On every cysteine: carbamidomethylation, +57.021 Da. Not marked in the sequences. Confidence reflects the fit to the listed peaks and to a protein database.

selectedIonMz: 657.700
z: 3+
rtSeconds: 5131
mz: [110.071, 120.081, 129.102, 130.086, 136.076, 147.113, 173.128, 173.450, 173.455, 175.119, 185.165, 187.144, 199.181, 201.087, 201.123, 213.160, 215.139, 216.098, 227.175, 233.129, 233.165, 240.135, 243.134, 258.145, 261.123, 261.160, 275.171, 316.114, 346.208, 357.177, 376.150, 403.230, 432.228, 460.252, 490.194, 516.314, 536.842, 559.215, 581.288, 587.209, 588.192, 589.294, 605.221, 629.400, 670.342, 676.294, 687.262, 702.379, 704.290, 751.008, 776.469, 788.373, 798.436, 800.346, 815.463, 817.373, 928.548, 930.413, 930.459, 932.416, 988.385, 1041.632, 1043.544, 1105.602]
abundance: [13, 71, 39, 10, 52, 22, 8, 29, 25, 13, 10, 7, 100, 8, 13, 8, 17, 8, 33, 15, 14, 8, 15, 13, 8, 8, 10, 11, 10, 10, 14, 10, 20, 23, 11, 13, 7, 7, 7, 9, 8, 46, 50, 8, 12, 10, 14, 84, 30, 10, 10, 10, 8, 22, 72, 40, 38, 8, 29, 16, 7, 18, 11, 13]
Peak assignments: y1 +K (147.11); y2 +Q (275.17); y3 +A (346.21); y4 +N (460.25); y5 +E (589.29); y6 +L (702.38); y7 +I (815.46); y8 +I (928.55); y9 +L (1041.63); b2 +LI (227.18); b8 (930.46); b9 +L (1043.54); y1-H2O (129.10); y1-NH3 (130.09); y2-NH3 (258.15); y7-NH3 (798.44); a2 (199.18); internal VL-CO (185.17); internal VL (213.16); internal LE-CO (215.14); internal PY-CO (233.13); internal LE (243.13); internal PY (261.12); internal LEN (357.18); internal PYD (376.15); internal PYDN (490.19); internal PYDND (605.22); internal PYDNDV (704.29); immonium Y (136.08)
Potential peptides:
1. LIPYDNDVLIILENAQK (0.99)
Share of listed intensity explained: 62%
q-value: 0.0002
Observed mass: 1970.078 Da

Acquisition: The study covers Sulfurospirillum multivorans and Sulfurospirillum cavolei NBRC 109482. Sample details: material: cells; extract: crude extract, short SDS gel cleanup. Proteolysis was carried out with trypsin. Data were collected with HCD fragmentation on Orbitrap Fusion.